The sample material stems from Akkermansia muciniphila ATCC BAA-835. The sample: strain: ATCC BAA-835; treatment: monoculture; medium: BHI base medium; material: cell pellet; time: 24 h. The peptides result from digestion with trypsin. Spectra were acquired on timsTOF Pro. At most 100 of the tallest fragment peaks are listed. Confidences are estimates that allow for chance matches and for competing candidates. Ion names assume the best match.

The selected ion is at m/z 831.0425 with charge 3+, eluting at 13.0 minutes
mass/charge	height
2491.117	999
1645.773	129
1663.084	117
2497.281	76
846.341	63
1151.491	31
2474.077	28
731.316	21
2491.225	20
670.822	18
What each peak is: 670.822 y12^2; 1645.773 y15; 731.316 b7; 846.341 b8; 1151.491 b11; 2491.117 precursor
Peptide candidates:
- DGDSDLKDPHAPENEDDIGNLPK	60%
- anything else	40%